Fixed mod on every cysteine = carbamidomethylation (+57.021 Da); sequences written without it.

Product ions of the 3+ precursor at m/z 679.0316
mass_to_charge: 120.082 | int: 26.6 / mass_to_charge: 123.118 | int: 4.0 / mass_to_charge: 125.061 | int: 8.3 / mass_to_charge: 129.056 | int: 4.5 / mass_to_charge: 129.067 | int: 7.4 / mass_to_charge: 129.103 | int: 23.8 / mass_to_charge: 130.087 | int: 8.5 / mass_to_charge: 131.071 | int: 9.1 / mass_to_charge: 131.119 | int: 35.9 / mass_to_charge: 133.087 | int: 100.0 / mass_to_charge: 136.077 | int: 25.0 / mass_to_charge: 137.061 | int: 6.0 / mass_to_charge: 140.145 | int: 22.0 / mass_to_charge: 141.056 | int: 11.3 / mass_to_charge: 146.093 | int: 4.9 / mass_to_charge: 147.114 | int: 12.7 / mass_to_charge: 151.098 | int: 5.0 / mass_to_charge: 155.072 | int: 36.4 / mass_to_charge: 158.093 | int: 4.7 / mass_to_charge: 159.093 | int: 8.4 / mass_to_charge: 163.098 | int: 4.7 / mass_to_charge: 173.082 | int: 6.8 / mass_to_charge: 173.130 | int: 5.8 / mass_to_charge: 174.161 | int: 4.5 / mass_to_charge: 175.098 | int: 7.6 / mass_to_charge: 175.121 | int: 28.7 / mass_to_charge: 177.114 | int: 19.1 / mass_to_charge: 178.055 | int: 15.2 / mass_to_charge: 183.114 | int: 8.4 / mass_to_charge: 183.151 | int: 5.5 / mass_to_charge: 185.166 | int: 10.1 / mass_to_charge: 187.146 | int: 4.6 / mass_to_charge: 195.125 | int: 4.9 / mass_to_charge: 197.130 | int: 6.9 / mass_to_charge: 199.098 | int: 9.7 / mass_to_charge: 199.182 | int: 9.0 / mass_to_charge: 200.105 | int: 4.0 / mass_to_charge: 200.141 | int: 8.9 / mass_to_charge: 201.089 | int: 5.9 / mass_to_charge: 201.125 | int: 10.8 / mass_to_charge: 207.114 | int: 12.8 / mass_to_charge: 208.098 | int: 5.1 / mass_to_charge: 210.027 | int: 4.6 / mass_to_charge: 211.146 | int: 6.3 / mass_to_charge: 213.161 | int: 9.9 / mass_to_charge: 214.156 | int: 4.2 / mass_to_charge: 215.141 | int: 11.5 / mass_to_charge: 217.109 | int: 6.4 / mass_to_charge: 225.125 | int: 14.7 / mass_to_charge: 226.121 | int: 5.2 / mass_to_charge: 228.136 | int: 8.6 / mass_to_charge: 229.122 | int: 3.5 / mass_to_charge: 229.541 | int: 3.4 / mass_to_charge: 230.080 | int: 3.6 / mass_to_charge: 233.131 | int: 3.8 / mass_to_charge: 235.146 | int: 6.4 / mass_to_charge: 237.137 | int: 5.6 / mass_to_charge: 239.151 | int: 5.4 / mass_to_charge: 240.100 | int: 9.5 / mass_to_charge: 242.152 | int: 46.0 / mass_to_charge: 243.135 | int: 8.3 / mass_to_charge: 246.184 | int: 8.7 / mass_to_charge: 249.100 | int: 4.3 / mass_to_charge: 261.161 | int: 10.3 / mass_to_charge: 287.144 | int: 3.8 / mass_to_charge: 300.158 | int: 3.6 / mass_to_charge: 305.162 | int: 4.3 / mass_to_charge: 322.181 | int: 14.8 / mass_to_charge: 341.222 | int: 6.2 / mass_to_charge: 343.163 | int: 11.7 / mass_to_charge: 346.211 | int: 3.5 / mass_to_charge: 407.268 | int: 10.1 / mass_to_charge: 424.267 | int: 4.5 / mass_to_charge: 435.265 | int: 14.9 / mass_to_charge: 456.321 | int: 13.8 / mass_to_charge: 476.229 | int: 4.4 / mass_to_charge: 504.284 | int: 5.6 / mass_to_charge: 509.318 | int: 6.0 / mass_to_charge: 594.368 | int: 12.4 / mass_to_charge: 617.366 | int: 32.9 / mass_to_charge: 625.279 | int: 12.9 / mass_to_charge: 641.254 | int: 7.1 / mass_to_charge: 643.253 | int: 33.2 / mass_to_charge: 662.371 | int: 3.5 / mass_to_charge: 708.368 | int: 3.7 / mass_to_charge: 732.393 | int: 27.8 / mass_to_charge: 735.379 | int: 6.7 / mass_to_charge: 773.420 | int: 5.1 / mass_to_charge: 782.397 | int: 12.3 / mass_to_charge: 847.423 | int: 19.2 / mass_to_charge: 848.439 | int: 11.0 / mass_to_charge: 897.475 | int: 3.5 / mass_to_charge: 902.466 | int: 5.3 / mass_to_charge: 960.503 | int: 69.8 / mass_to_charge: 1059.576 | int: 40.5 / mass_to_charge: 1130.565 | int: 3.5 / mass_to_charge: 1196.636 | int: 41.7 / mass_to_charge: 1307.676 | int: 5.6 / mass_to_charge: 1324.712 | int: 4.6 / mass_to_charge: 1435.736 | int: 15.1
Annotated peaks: 175.12 = y1 +R | 504.28 = y4 +SLE | 617.37 = y5 +L | 732.39 = y6 +D | 847.42 = y7 +D | 960.50 = y8 +I | 1059.58 = y9 +V | 1196.64 = y10 +H | 897.48 = y15^2+ | 242.15 = b2 +LQ | 341.22 = b3 +V | 158.09 = y1-17 | 1307.68 = y11-17 | 1435.74 = y12-17 | 782.40 = y13-18^2+ | 225.13 = b2-17 | 214.16 = a2
ID: LQVLEQQHVIDDLSLER (99%)
Modifications: none
Chemical formula: C88H147N25O30
Theoretical neutral mass: 2034.0746 Da
Mass error: -0.8 ppm
Matched intensity: 31%
Bonds covered: 10 of 16
Organism: Homo sapiens
Precursor neutral mass: 2034.073 Da
Residues the ladder does not order: L1-Q2, L4-Q7, S14-E16

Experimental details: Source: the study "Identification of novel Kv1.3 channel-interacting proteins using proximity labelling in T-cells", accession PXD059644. The sample was obtained from Homo sapiens. Conditions of this sample: strain: Jurkat clone E6-1; material: cells; medium: RPMI-1640 with 10% FBS. The peptides result from digestion with trypsin. The mass spectrometer was Q Exactive. The software merged each recognised isotope cluster into one peak at charge 1.